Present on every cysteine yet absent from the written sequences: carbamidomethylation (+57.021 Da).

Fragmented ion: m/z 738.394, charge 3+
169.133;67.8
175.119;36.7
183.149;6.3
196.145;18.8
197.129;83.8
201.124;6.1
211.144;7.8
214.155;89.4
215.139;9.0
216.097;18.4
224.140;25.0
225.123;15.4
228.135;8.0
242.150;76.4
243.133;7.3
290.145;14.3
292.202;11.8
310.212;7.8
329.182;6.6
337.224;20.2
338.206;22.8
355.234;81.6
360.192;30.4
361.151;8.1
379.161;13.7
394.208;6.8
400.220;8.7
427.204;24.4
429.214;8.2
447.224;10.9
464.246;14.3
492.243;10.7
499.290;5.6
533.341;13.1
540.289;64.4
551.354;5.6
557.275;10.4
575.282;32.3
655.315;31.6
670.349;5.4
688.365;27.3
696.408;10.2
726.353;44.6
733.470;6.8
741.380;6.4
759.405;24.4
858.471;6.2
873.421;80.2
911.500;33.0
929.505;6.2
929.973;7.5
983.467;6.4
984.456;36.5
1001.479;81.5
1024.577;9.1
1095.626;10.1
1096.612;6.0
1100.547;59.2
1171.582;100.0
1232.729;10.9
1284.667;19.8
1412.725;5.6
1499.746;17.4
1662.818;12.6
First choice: QLLPVYSQIAVQFADLHDR
Estimated confidence: near certain
Close rivals: nothing close
PTMs: none; Formula: C101H157N27O29; Share of listed intensity explained: 90%; Bonds covered: 16 of 18; Observed mass: 2212.160 Da; Residues whose order the peaks leave open: Q1-L2, P4-V5
Ions assigned: 169.133 is PV-CO internal, 175.119 is y1, 183.149 is LP-CO internal, 197.129 is PV internal, 211.144 is LP internal, 214.155 is a2, 216.097 is SQ internal, 224.140 is b2-H2O, 225.123 is b2-NH3, 228.135 is VQ internal, 242.150 is b2, 290.145 is y2, 310.212 is LPV internal, 329.182 is SQI internal, 337.224 is b3-H2O, 338.206 is b3-NH3, 355.234 is b3, 360.192 is PVY internal, 361.151 is YSQ-H2O internal, 379.161 is YSQ internal, 400.220 is SQIA internal, 427.204 is y3, 447.224 is PVYS internal, 492.243 is YSQI internal, 533.341 is b5-H2O, 540.289 is y4, 551.354 is b5, 575.282 is PVYSQ internal, 655.315 is y5, 688.365 is PVYSQI internal, 696.408 is b6-H2O, 726.353 is y6, 741.380 is y13-H2O++, 873.421 is y7, 911.500 is b8-H2O, 929.505 is b8, 929.973 is y16++, 983.467 is y8-H2O, 984.456 is y8-NH3, 1001.479 is y8, 1024.577 is b9-H2O, 1095.626 is b10-H2O, 1100.547 is y9, 1171.582 is y10, 1284.667 is y11, 1412.725 is y12, 1499.746 is y13, 1662.818 is y14

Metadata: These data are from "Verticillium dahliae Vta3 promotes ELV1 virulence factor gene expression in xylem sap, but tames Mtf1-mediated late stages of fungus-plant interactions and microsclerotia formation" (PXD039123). The sample was taken from Verticillium dahliae JR2. Sample details: strain: JR2; material: mycelium; medium: potato dextrose medium; time: 5 days growth; extract: GFP-Trap pull-down eluate. Proteins were proteolysed with trypsin. The instrument used was Q Exactive HF. Fragments with a clear isotope pattern were recalculated as singly charged ions.